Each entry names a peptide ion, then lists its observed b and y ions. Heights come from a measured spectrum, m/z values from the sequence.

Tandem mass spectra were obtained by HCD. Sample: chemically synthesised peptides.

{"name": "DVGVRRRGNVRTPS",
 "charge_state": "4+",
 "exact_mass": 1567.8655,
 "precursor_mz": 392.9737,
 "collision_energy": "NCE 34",
 "peak_mz": [106.05, 203.10, 215.10, 299.51, 304.15, 337.52, 342.20, 400.23, 422.58, 433.26, 443.75, 452.26, 456.26, 460.25, 485.29, 488.61, 555.32, 559.32, 730.38],
 "intensity": [1, 18, 4, 1, 2, 2, 1, 2, 4, 3, 2, 100, 1, 3, 16, 4, 2, 5, 1],
 "annotation": ["y1", "y2", "b2", "b8+++", "y3", "b9+++", "b6++", "y10+++", "b11+++", "y11+++", "y8++", "y12+++", "b12+++", "y4", "y13+++", "b13+++", "b10++", "y5", "y7"]}

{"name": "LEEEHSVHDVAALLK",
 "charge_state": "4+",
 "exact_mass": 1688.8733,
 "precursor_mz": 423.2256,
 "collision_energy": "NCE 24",
 "peak_mz": [147.11, 243.13, 260.20, 359.49, 483.26, 515.36, 526.27, 538.74, 588.27, 623.79, 659.31],
 "intensity": [44, 17, 17, 15, 24, 31, 100, 39, 19, 16, 22],
 "annotation": ["y1", "b2", "y2", "b9+++", "y13+++", "y5", "y14+++", "b9++", "b10++", "b11++", "b12++"]}

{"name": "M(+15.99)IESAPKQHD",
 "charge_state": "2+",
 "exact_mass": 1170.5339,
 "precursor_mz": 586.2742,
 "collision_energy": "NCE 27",
 "peak_mz": [261.13, 271.10, 390.17, 399.16, 456.21, 477.20, 519.76, 548.24, 624.31, 695.35, 782.38, 901.44, 911.42, 1024.51],
 "intensity": [65, 21, 43, 6, 14, 15, 25, 5, 78, 20, 74, 7, 100, 13],
 "annotation": ["b2", "y2", "b3", "y3", "y8++", "b4", "b9++", "b5", "y5", "y6", "y7", "b8", "y8", "y9"]}

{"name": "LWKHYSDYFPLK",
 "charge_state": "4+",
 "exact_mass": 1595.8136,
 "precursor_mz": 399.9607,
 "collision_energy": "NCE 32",
 "peak_mz": [147.11, 179.13, 260.20, 300.17, 357.25, 408.21, 428.27, 435.22, 465.73, 504.32, 516.76, 547.26, 565.32, 585.28, 667.38, 728.39, 815.42, 930.45, 1093.51],
 "intensity": [63, 21, 50, 13, 100, 3, 1, 1, 22, 4, 3, 4, 2, 2, 1, 4, 3, 7, 1],
 "annotation": ["y1", "y3++", "y2", "b2", "y3", "b6++", "b3", "y7++", "b7++", "y4", "y8++", "b8++", "b4", "y9++", "y5", "b5", "b6", "b7", "b8"]}

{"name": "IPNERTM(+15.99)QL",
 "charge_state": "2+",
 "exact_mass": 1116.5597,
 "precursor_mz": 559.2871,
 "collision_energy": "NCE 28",
 "peak_mz": [132.10, 211.14, 260.16, 325.19, 407.20, 429.71, 454.22, 454.23, 493.74, 502.75, 508.24, 610.33, 664.34, 711.38, 793.39, 858.41, 907.43, 986.47, 1004.48],
 "intensity": [1, 4, 2, 1, 1, 1, 1, 1, 9, 100, 1, 1, 3, 1, 3, 3, 16, 1, 18],
 "annotation": ["y1", "b2", "y2", "b3", "y3", "b7++", "y7++", "b4", "b8++", "y8++", "y4", "b5", "y5", "b6", "y6", "b7", "y7", "b8", "y8"]}

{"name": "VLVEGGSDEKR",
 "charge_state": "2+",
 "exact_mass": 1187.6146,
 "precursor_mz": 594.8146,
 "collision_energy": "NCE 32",
 "peak_mz": [175.12, 213.16, 303.21, 312.23, 374.68, 432.26, 439.20, 441.27, 488.74, 498.29, 545.28, 547.28, 634.32, 691.34, 748.36, 877.40, 886.42, 976.47, 1089.55],
 "intensity": [11, 100, 9, 17, 11, 8, 16, 3, 56, 1, 21, 4, 5, 15, 76, 85, 1, 70, 4],
 "annotation": ["y1", "b2", "y2", "b3", "y7++", "y3", "y8++", "b4", "y9++", "b5", "y10++", "y4", "y5", "y6", "y7", "y8", "b9", "y9", "y10"]}